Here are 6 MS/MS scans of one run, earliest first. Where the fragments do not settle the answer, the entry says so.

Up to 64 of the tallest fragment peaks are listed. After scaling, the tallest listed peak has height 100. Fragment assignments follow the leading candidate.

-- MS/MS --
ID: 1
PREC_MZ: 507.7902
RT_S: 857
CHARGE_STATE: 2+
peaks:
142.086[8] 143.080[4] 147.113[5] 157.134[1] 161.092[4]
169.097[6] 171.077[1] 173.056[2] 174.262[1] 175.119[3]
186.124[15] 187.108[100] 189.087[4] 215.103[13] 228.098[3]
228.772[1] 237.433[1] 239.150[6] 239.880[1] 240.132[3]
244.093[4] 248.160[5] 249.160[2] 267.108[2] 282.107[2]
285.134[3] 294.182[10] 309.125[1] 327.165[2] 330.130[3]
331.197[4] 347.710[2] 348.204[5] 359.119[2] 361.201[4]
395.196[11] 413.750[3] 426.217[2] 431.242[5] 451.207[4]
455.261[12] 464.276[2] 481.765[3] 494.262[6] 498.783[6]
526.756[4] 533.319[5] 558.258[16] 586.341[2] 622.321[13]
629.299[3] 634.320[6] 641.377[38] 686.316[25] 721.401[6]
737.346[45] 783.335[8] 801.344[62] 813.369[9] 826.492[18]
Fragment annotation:
mz,ion
147.113,y1
294.182,y2
431.242,y3
641.377,y5
826.492,y7
413.750,y7^2
464.276,y8^2
189.087,b2
721.401,b7
361.201,b7^2
171.077,b2-H2O
228.098,b3-H2O
161.092,a2
498.783,parent-H2O^2
348.204,PLH internal
Proposed peptide: STGKPLHFK - 0.85
Looks chimeric with: DVDGAYM[Oxidation]TK (2+), giving b2 215.103, y2 248.160, b3 330.130, y3 395.196, y4 558.258, y5 629.299, y6 686.316, y7 801.344

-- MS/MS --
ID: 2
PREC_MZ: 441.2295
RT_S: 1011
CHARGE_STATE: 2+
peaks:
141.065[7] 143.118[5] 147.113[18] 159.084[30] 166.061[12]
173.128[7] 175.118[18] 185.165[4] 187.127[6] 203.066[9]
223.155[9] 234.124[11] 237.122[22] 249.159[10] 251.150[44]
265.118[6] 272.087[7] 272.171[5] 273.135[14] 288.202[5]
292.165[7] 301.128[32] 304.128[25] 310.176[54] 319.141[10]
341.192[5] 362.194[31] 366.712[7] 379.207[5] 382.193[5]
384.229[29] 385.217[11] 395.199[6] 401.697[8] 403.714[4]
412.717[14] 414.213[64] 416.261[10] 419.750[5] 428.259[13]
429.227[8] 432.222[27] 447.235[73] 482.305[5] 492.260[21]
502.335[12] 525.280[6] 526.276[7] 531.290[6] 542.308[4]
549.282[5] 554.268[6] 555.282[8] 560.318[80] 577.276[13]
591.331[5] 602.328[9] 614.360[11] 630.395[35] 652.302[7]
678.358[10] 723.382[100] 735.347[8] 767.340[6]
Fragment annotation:
mz,ion
147.113,y1
310.176,y2
447.235,y3
560.318,y4
723.382,y5
362.194,y5^2
412.717,y6^2
735.347,b6
292.165,y2-H2O
429.227,y3-H2O
542.308,y4-H2O
403.714,y6-H2O^2
141.065,b2-H2O
304.128,b3-H2O
554.268,b5-H2O
432.222,parent-H2O^2
223.155,LH-CO internal
237.122,TY-CO internal
251.150,LH internal
265.118,TY internal
273.135,HY-CO internal
301.128,HY internal
414.213,YLH internal
577.276,YLHY internal
Proposed peptide: GTYLHYK - 0.98

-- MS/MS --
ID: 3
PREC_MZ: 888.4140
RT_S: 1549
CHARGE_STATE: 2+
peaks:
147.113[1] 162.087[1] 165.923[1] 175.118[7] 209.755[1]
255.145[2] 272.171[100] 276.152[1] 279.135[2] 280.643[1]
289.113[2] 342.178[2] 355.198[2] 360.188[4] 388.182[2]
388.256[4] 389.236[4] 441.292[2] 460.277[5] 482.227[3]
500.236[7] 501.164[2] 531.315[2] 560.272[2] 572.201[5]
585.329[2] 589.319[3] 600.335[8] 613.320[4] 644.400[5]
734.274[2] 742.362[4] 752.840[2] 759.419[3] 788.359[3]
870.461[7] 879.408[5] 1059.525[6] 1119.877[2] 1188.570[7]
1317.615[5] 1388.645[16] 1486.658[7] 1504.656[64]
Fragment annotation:
mz,ion
175.118,y1
272.171,y2
759.419,y6
1059.525,y9
1188.570,y10
1317.615,y11
1388.645,y12
289.113,b4
388.182,b5
1504.656,b15
752.840,b15^2
255.145,y2-NH3
1486.658,b15-H2O
360.188,a5
879.408,parent-H2O^2
Proposed peptide: GSSGVAEEGNEMIKDPR - 0.98

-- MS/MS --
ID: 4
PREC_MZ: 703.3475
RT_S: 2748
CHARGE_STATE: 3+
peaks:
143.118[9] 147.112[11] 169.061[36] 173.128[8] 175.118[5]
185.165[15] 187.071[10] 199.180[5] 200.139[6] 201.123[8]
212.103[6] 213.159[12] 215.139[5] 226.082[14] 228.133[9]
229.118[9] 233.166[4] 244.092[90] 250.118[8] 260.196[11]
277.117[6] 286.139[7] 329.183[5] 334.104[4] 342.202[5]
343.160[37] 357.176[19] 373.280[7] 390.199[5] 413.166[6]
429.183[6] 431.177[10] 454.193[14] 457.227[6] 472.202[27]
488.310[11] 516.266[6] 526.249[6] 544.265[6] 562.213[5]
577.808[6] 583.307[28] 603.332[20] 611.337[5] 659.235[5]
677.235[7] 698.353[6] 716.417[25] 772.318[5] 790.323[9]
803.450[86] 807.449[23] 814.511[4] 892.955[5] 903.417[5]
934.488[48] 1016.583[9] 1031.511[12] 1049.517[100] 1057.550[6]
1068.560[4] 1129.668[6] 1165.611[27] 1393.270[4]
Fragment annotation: no assignments
Proposed peptide: unassigned

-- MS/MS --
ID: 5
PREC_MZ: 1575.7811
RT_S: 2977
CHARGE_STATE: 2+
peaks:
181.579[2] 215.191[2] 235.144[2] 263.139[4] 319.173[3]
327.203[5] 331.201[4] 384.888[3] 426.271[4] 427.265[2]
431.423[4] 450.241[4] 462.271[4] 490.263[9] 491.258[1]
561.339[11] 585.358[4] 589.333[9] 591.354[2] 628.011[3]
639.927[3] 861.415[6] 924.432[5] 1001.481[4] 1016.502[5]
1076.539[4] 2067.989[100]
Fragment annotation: no assignments
Proposed peptide: no confident match

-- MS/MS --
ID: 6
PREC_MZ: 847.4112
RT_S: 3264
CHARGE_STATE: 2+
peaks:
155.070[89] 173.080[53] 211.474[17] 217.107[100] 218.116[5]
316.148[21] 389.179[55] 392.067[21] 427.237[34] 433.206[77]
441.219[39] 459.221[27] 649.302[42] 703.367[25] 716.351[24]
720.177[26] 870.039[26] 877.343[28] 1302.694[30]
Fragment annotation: no assignments
Proposed peptide: none found

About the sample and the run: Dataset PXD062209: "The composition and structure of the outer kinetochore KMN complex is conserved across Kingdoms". The origin of the sample is Arabidopsis thaliana. Experimental condition: material: cell suspension culture; extract: GSrhino affinity purification, on-bead digest. Digestion protease: trypsin. MS/MS acquired on Q Exactive.